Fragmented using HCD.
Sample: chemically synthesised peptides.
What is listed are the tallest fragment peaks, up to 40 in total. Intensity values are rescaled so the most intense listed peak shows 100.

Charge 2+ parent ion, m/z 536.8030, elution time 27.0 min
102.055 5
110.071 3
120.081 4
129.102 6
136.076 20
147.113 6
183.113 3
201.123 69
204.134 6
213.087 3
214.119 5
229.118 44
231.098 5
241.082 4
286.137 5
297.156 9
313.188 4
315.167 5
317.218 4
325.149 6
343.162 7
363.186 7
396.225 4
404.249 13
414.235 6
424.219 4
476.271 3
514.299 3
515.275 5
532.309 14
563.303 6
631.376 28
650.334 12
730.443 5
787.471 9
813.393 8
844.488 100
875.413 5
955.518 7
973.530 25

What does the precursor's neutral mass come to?
The neutral mass is 1071.591 Da, from (m/z − 1.00728) × 2.

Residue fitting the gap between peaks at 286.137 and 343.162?
That is a gap of 57.025, so it matches glycine (G) (residue mass 57.021).

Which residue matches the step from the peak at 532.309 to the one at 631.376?
The gap equals 99.067 and corresponds to valine (V), which has a residue mass of 99.068.

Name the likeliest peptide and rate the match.
VEGGVVQSLGK
ID confidence: confident

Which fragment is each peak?
102.06 imm(E), 129.10 y1-H2O, 147.11 y1, 201.12 a2, 204.13 y2, 214.12 GGV internal, 229.12 b2, 286.14 b3, 313.19 GGVV internal, 315.17 a4, 317.22 y3, 325.15 b4-H2O, 343.16 b4, 404.25 y4, 414.24 y9-NH3 2+, 424.22 b5-H2O, 514.30 y5-H2O, 532.31 y5, 631.38 y6, 730.44 y7, 787.47 y8, 844.49 y9, 955.52 y10-H2O, 973.53 y10